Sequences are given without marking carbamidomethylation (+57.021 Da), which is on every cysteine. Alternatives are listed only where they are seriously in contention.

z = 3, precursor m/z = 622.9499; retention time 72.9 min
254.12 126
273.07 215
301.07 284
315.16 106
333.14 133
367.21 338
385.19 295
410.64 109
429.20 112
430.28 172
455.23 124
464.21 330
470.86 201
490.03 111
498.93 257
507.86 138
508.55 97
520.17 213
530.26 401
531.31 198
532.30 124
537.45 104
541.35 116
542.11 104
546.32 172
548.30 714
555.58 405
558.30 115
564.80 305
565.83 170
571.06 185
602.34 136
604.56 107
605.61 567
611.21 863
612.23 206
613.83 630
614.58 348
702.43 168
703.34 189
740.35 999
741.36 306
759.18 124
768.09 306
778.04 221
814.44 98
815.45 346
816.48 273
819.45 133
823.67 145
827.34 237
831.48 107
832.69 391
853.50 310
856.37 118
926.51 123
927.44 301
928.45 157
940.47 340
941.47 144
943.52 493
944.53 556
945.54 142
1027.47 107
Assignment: MDHISTGGGASLEFMEGK, probability 0.90
Modified residues: none
Formula: C78H123N21O28S2
Precursor mass error: -0.5 ppm
Backbone bonds with an ion: 8 of 17
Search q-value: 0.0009
From protein: Phosphoglycerate kinase (pgk, A0A7W0C0J8)
Protein's organism: Thermaerobacillus caldiproteolyticus
Observed mass: 1865.828 Da
Order not shown by the fragments: M1-G9, G17-K18
Matched peaks:
| m/z | ion |
|---|---|
| 315.16 | y3-H2O |
| 333.14 | y3 |
| 455.23 | b10-H2O^2 |
| 464.21 | y4 |
| 470.86 | y8^2 |
| 498.93 | b11-H2O^2 |
| 507.86 | b11^2 |
| 611.21 | y5 |
| 612.23 | y5 iso1 |
| 702.43 | b14^2 |
| 740.35 | y6 |
| 741.36 | y6 iso1 |
| 768.09 | b15^2 |
| 832.69 | b16^2 |
| 853.50 | y7 |
| 856.37 | b9 |
| 927.44 | b10 |
| 928.45 | b10 iso1 |
| 940.47 | y8 |
| 941.47 | y8 iso1 |

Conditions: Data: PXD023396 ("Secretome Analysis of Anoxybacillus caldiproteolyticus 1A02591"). Source species: Thermaerobacillus caldiproteolyticus. Conditions of this sample: strain: 1A02591; material: culture supernatant (secretome); medium: casein medium (0.3% casein, 0.2% yeast extract, artificial seawater, pH 7.5); time: 12 h growth at 55°C; extract: TCA/acetone precipitated proteins, trypsin digest; genome: JAEILW000000000. Protease: trypsin. Spectra were acquired by CID fragmentation; the instrument was LTQ Orbitrap Elite. Fragment tolerance: 0.5 m/z.